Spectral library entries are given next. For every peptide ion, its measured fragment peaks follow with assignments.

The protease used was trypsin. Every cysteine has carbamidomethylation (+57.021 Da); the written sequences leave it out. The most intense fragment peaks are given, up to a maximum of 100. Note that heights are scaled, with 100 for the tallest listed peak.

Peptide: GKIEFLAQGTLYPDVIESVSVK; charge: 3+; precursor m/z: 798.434
    MZ: 175.1190; I: 3
    MZ: 183.1125; I: 5
    MZ: 183.1494; I: 3
    MZ: 185.0915; I: 8
    MZ: 186.1234; I: 14; annotation: b2
    MZ: 199.0714; I: 3
    MZ: 200.1029; I: 8
    MZ: 201.1235; I: 19
    MZ: 211.1444; I: 3
    MZ: 213.0867; I: 39
    MZ: 215.1391; I: 3
    MZ: 217.0817; I: 3
    MZ: 229.1180; I: 35
    MZ: 233.1653; I: 3
    MZ: 242.1492; I: 5
    MZ: 243.1338; I: 12
    MZ: 246.1812; I: 4; annotation: y2
    MZ: 254.1492; I: 5
    MZ: 261.1603; I: 3
    MZ: 262.1497; I: 3
    MZ: 269.1236; I: 5
    MZ: 277.1192; I: 4
    MZ: 284.1598; I: 4
    MZ: 298.1406; I: 3; annotation: ESV-H2O internal
    MZ: 310.1765; I: 4
    MZ: 312.1551; I: 27; annotation: PDV internal
    MZ: 316.1501; I: 3; annotation: ESV internal
    MZ: 333.2113; I: 11; annotation: y3
    MZ: 340.1896; I: 3
    MZ: 342.2021; I: 5
    MZ: 343.2002; I: 3
    MZ: 364.1497; I: 4
    MZ: 390.2004; I: 5; annotation: IEF internal
    MZ: 411.2259; I: 5; annotation: b4-NH3
    MZ: 424.2183; I: 13
    MZ: 425.2374; I: 10; annotation: PDVI internal
    MZ: 427.1824; I: 10
    MZ: 428.2515; I: 4; annotation: b4
    MZ: 445.1946; I: 3
    MZ: 454.2334; I: 3
    MZ: 480.2446; I: 4
    MZ: 503.2911; I: 4
    MZ: 519.3123; I: 13; annotation: y5
    MZ: 553.2623; I: 9
    MZ: 554.2808; I: 5; annotation: PDVIE internal
    MZ: 575.3268; I: 4; annotation: b5
    MZ: 617.2984; I: 5
    MZ: 618.3179; I: 3; annotation: y11++
    MZ: 623.2958; I: 4
    MZ: 641.3115; I: 5; annotation: PDVIES internal
    MZ: 648.3590; I: 22; annotation: y6
    MZ: 670.3367; I: 3
    MZ: 673.3995; I: 4
    MZ: 688.4000; I: 12; annotation: b6
    MZ: 714.4262; I: 21
    MZ: 715.4382; I: 7
    MZ: 717.3602; I: 3
    MZ: 722.3748; I: 5
    MZ: 759.4410; I: 9; annotation: b7
    MZ: 761.4426; I: 25; annotation: y7
    MZ: 763.3978; I: 61
    MZ: 791.3906; I: 3
    MZ: 809.4102; I: 4; annotation: y15-NH3++
    MZ: 827.5176; I: 16
    MZ: 860.5074; I: 21; annotation: y8
    MZ: 870.4691; I: 3; annotation: b8-NH3
    MZ: 874.4295; I: 8
    MZ: 875.4391; I: 8
    MZ: 887.4946; I: 3; annotation: b8
    MZ: 892.4373; I: 20
    MZ: 926.5828; I: 19
    MZ: 975.5369; I: 19; annotation: y9
    MZ: 976.5179; I: 9
    MZ: 1027.5629; I: 10; annotation: b10-H2O
    MZ: 1028.5510; I: 11; annotation: b10-NH3
    MZ: 1039.5056; I: 26
    MZ: 1045.5745; I: 10; annotation: b10
    MZ: 1072.5873; I: 100; annotation: y10
    MZ: 1096.6805; I: 3
    MZ: 1123.6316; I: 4
    MZ: 1140.6248; I: 9; annotation: b11-H2O
    MZ: 1141.6471; I: 10
    MZ: 1142.6321; I: 3
    MZ: 1158.6479; I: 15; annotation: b11
    MZ: 1168.5536; I: 12
    MZ: 1225.7291; I: 4
    MZ: 1226.7402; I: 4
    MZ: 1235.6573; I: 16; annotation: y11
    MZ: 1237.6195; I: 4
    MZ: 1255.5851; I: 27
    MZ: 1321.7125; I: 4; annotation: b12
    MZ: 1322.7117; I: 9
    MZ: 1368.6643; I: 4
    MZ: 1369.6675; I: 5
    MZ: 1483.6891; I: 3
    MZ: 1484.7030; I: 3
    MZ: 1532.2235; I: 3
    MZ: 1800.8895; I: 3
    MZ: 2158.6453; I: 3
    MZ: 2265.1833; I: 3
Probability correct: 0.99

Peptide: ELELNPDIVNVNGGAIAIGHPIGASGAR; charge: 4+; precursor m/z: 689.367
    MZ: 195.0887; I: 3; annotation: GH internal
    MZ: 197.0909; I: 3
    MZ: 197.1284; I: 30
    MZ: 200.1394; I: 3; annotation: LN-CO internal
    MZ: 209.1290; I: 14
    MZ: 212.1029; I: 52; annotation: NP internal
    MZ: 214.1186; I: 21; annotation: VN internal
    MZ: 215.1391; I: 35; annotation: a2
    MZ: 225.1234; I: 23; annotation: b2-H2O
    MZ: 227.1022; I: 11
    MZ: 227.1381; I: 3
    MZ: 227.1750; I: 5
    MZ: 228.1346; I: 13; annotation: LN internal
    MZ: 230.0770; I: 9
    MZ: 237.1234; I: 13
    MZ: 243.1342; I: 26; annotation: b2
    MZ: 254.1500; I: 35
    MZ: 272.1600; I: 27
    MZ: 273.1176; I: 4; annotation: GASG internal
    MZ: 280.1652; I: 4
    MZ: 282.1444; I: 35
    MZ: 295.1295; I: 4
    MZ: 297.1926; I: 4
    MZ: 301.1145; I: 17
    MZ: 303.1754; I: 3; annotation: y3
    MZ: 313.1889; I: 3; annotation: VNV internal
    MZ: 325.1864; I: 25; annotation: LNP internal
    MZ: 326.1427; I: 4
    MZ: 339.1660; I: 9; annotation: ELN-H2O internal
    MZ: 340.1887; I: 3
    MZ: 351.2140; I: 4
    MZ: 354.1675; I: 22; annotation: b3-H2O
    MZ: 357.1760; I: 12; annotation: ELN internal
    MZ: 367.2322; I: 3
    MZ: 372.1754; I: 10; annotation: b3
    MZ: 385.2451; I: 4
    MZ: 386.2027; I: 9
    MZ: 390.2102; I: 5; annotation: y4
    MZ: 395.2280; I: 14
    MZ: 411.2293; I: 4
    MZ: 414.1981; I: 10
    MZ: 424.2564; I: 10
    MZ: 439.2323; I: 9
    MZ: 454.2307; I: 3; annotation: ELNP internal
    MZ: 457.2375; I: 3
    MZ: 467.2469; I: 8; annotation: b4-H2O
    MZ: 485.2324; I: 17
    MZ: 496.2403; I: 12
    MZ: 518.2678; I: 15; annotation: y6
    MZ: 521.2727; I: 4
    MZ: 524.2722; I: 10
    MZ: 538.2964; I: 17
    MZ: 552.3169; I: 3
    MZ: 554.2972; I: 4
    MZ: 581.2930; I: 10; annotation: b5-H2O
    MZ: 582.2878; I: 4; annotation: b5-NH3
    MZ: 599.3065; I: 13; annotation: b5
    MZ: 631.3442; I: 5; annotation: y7
    MZ: 637.3614; I: 9; annotation: y14-NH3++
    MZ: 666.3443; I: 20
    MZ: 674.8698; I: 3
    MZ: 681.3498; I: 3
    MZ: 682.3714; I: 3
    MZ: 696.3498; I: 3; annotation: b6
    MZ: 700.3973; I: 5
    MZ: 703.3854; I: 3
    MZ: 728.4048; I: 100; annotation: y8
    MZ: 739.3794; I: 16
    MZ: 740.3936; I: 8
    MZ: 760.4003; I: 10
    MZ: 760.9016; I: 11
    MZ: 765.4070; I: 11
    MZ: 777.8657; I: 3
    MZ: 792.3987; I: 9
    MZ: 793.3804; I: 8; annotation: b7-H2O
    MZ: 794.3979; I: 4
    MZ: 810.3941; I: 17
    MZ: 812.3912; I: 3
    MZ: 813.4808; I: 3
    MZ: 836.4509; I: 18
    MZ: 840.4374; I: 3
    MZ: 865.4623; I: 19; annotation: y9
    MZ: 869.0920; I: 3
    MZ: 905.4678; I: 12; annotation: y10-NH3
    MZ: 906.4702; I: 12; annotation: b8-H2O
    MZ: 907.4949; I: 6; annotation: y20-NH3++
    MZ: 922.4853; I: 77; annotation: y10
    MZ: 947.4860; I: 4
    MZ: 954.5308; I: 4
    MZ: 965.4920; I: 19
    MZ: 1024.5502; I: 3
    MZ: 1035.5726; I: 25; annotation: y11
    MZ: 1036.5591; I: 17
    MZ: 1078.5762; I: 21; annotation: y23++
    MZ: 1106.6062; I: 33; annotation: y12
    MZ: 1219.6946; I: 9; annotation: y13
    MZ: 1220.6757; I: 4
    MZ: 1404.7814; I: 4; annotation: y16
    MZ: 1502.8114; I: 4
    MZ: 1519.7843; I: 11
Probability correct: 0.99